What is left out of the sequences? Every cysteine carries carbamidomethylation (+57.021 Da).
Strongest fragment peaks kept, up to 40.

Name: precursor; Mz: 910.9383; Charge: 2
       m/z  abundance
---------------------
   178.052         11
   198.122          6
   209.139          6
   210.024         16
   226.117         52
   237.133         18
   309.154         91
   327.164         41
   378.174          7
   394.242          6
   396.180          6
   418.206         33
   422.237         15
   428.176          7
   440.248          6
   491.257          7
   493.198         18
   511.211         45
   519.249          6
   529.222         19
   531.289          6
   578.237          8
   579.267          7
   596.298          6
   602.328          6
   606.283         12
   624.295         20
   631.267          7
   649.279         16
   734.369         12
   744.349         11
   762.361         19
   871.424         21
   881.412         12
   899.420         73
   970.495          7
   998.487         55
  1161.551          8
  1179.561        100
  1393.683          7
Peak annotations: 418.21 (y3 +HVY), 531.29 (y4 +L), 602.33 (y5 +A), 1179.56 (y10), 1393.68 (y12 +TI), 428.18 (b4), 529.22 (b5 +T), 1161.55 (y10-H2O), 511.21 (b5-H2O), 624.30 (b6-H2O), 309.15 (int(PQT-H2O)), 327.16 (int(PQT)), 440.25 (int(PQTI)), 649.28 (int(PTYTDA))
What it could be: {"DSPQTIPTYTDALHVY": "90%"}
Modifications: none
Formula: C82H121N19O28
Theoretical neutral mass: 1819.8628 Da
Precursor mass error: -0.4 ppm
Measured neutral mass: 1819.862 Da
Termini: one end was not made by the enzyme
Order taken from the database: D1-Q4, P7-D11, H14-Y16

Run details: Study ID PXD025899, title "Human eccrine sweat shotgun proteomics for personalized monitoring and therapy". Origin (species): Homo sapiens. Proteins were digested with trypsin. These spectra were measured on Q Exactive Plus. The peak lists were processed by MaxQuant, which moves fragments of known charge to their 1+ m/z.